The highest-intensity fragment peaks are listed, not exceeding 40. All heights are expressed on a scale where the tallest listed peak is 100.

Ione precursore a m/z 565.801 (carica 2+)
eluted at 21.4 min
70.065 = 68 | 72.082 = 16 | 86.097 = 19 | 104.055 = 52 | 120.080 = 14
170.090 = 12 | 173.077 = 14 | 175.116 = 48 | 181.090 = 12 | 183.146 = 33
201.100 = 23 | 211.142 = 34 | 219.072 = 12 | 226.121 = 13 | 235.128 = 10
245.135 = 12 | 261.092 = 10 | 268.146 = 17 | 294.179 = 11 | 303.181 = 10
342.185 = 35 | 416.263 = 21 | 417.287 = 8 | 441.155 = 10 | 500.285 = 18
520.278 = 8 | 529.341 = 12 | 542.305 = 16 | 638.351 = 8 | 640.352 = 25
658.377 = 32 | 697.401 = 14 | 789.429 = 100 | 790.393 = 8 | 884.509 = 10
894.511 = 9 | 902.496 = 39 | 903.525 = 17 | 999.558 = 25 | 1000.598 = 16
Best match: MPLMEIIQR (fairly high, 90%)
Formula: C49H87N13O13S2; Monoisotopic mass: 1129.5988 Da; Matched intensity: 74%; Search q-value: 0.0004; Taxon: Apis mellifera; Termini: one end was not made by the enzyme
Peak annotations:
- 70.07: Imm-P
- 86.10: Imm-L/I
- 104.06: Imm-M
- 175.12: y1
- 183.15: int(PL-CO)
- 201.10: a2
- 211.14: int(PL)
- 245.14: int(LM)
- 261.09: int(ME)
- 303.18: y2
- 342.19: b3
- 416.26: y3
- 500.29: y8++
- 529.34: y4
- 640.35: y5-H2O
- 658.38: y5
- 697.40: int(PLMEII)
- 789.43: y6
- 884.51: y7-H2O
- 902.50: y7
- 999.56: y8

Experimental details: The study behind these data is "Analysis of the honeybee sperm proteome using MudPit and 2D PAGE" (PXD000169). In terms of species, the sample is from Apis mellifera. Conditions of this sample: material: sperm; time: adult male, 2-3 weeks after emergence; method: MudPIT, strong cation exchange then C18, Agilent QTOF. Protease for the digest: trypsin.